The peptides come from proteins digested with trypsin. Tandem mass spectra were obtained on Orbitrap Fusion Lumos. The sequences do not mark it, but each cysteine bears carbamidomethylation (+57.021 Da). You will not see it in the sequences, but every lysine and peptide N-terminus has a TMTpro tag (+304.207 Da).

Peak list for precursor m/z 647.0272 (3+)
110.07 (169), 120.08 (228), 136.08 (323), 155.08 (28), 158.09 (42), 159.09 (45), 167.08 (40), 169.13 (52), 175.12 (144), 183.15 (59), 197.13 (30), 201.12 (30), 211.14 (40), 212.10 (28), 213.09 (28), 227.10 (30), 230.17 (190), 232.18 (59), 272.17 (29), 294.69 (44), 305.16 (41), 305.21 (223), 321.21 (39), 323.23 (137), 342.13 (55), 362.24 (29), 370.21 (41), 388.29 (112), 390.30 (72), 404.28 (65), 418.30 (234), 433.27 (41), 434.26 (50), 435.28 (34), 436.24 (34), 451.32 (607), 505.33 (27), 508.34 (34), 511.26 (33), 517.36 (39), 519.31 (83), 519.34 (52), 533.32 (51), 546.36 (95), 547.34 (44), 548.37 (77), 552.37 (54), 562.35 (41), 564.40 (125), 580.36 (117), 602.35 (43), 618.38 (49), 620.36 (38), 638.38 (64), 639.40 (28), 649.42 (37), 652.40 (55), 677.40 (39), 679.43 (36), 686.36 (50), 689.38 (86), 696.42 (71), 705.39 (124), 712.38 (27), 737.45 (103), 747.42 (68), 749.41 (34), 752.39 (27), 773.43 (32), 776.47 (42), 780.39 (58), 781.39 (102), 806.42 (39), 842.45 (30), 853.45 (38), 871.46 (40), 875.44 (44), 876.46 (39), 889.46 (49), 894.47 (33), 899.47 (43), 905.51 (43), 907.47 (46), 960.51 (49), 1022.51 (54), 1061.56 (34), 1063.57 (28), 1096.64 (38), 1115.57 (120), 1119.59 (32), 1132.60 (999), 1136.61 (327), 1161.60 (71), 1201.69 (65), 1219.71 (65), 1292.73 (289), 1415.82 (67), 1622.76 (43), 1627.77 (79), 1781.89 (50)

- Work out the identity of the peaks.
  451.32 = y(1) +K, 564.40 = y(2) +I, 418.30 = b(1) +L, 505.33 = b(2) +S, 806.42 = b(5) +EDG, 907.47 = b(6) +T, 752.39 = y(11)-18^2, 889.46 = b(6)-18, 390.30 = a(1), 120.08 = immonium F, 136.08 = immonium Y, 305.21 = cleaved tag

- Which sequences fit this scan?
  LSEDGTYTGFIK [very likely]

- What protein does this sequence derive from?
  Ras association domain-containing protein 5 (Rassf5, Q5EBH1), residues 225 to 236.

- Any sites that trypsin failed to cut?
  None.

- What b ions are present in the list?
  b1, b2, b5 and b6.

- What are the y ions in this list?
  y1 and y2.